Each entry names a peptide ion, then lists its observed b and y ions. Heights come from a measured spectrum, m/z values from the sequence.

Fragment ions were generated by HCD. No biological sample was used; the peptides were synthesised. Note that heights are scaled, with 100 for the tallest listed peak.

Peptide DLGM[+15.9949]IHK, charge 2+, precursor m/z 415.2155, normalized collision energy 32
714.397(9%) "y6"
601.313(100%) "y5"
544.291(9%) "y4"
433.175(4%) "b4"
357.702(12%) "y6++"
301.160(6%) "y5++"
286.140(7%) "b3"
284.172(34%) "y2"
229.118(15%) "b2"
147.113(26%) "y1"

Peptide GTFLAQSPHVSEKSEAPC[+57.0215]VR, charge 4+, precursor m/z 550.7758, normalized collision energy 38
1261.620(17%) "y11"
1162.552(46%) "y10"
1075.520(9%) "y9"
946.477(15%) "y8"
891.434(25%) "y16++"
818.383(51%) "y7"
791.886(33%) "y14++"
748.370(54%) "y13++"
731.350(35%) "y6"
699.843(35%) "y12++"
632.320(10%) "y17+++"
631.314(13%) "y11++"
602.308(48%) "y5"
581.780(15%) "y10++"
531.271(100%) "y4"
528.260(8%) "y14+++"
499.249(14%) "y13+++"
473.742(8%) "y8++"
466.898(7%) "y12+++"
434.218(13%) "y3"
421.212(10%) "y11+++"
306.145(5%) "b3"
274.187(5%) "y2"
266.139(16%) "y4++"
175.119(42%) "y1"
159.076(35%) "b2"

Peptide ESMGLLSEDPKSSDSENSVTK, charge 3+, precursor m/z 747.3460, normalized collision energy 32
1609.719(3%) "y15"
1522.687(3%) "y14"
1393.644(3%) "y13"
1278.617(25%) "y12"
1181.564(4%) "y11"
1053.469(32%) "y10"
966.437(22%) "y9"
946.958(33%) "y18++"
918.447(9%) "y17++"
879.405(10%) "y8"
861.905(48%) "y16++"
805.363(37%) "y15++"
764.378(13%) "y7"
761.847(15%) "y14++"
718.344(3%) "b7"
697.326(4%) "y13++"
681.316(2%) "b13++"
677.346(7%) "y6"
639.812(100%) "y12++"
631.312(12%) "b6"
591.286(11%) "y11++"
548.304(7%) "y5"
518.228(11%) "b5"
434.261(5%) "y4"
405.144(10%) "b4"
348.122(10%) "b3"
347.229(6%) "y3"
248.160(34%) "y2"
217.082(3%) "b2"
147.113(12%) "y1"

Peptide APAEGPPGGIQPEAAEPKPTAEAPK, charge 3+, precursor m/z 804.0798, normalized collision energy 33
1435.743(37%) "y14"
1138.610(10%) "y11"
1121.571(10%) "y23++"
1067.573(16%) "y10"
1048.518(12%) "b22++"
1021.531(20%) "y21++"
993.021(46%) "y20++"
975.489(42%) "b11"
944.494(32%) "y19++"
938.531(62%) "y9"
895.968(10%) "y18++"
867.457(9%) "y17++"
849.428(8%) "b18++"
847.431(48%) "b10"
734.347(27%) "b9"
718.375(27%) "y14++"
713.383(59%) "y7"
523.251(10%) "b6"
469.769(13%) "y9++"
426.198(22%) "b5"
369.177(51%) "b4"
315.203(20%) "y3"
258.145(8%) "y5++"
244.166(76%) "y2"
240.134(46%) "b3"
169.097(100%) "b2"
147.113(20%) "y1"